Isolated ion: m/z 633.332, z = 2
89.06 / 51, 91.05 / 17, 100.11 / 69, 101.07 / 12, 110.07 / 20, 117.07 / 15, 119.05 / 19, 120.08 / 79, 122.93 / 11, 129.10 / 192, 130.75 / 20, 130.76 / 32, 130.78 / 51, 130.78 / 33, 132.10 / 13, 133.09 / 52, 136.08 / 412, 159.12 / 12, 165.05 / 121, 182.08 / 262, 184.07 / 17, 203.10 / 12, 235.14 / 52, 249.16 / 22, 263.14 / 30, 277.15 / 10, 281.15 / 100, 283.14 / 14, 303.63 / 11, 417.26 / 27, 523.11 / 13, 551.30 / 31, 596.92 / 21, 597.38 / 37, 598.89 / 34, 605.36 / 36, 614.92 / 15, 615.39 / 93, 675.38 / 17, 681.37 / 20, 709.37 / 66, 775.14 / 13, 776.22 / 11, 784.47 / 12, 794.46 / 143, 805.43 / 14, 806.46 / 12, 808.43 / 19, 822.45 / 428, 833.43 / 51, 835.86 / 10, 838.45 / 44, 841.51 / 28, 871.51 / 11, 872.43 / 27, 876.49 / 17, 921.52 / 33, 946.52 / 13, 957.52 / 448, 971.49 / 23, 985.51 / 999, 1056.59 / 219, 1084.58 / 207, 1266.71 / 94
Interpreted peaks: 182.08: y1, 281.15: y2, 417.26: b3, 709.37: b5, 822.45: b6, 985.51: b7, 1084.58: b8, 263.14: y2-H2O, 805.43: b6-NH3, 681.37: a5, 794.46: a6, 957.52: a7, 1056.59: a8, 249.16: int. YL-CO, 277.15: int. YL, 120.08: imm. F, 136.08: imm. Y
Best match: FLREYLYVY [firm]
Formula: C64H88N12O15
Calculated monoisotopic mass: 1264.6492 Da
Matched intensity: 69%
Protein match: Trafficking protein particle complex subunit 8 (TRAPPC8, Q9Y2L5)
Position in protein: 642-650

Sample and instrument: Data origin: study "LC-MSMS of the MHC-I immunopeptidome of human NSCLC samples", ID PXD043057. The origin of the sample is Homo sapiens. Sample preparation did not include digestion with a protease. The instrument was orbitrap.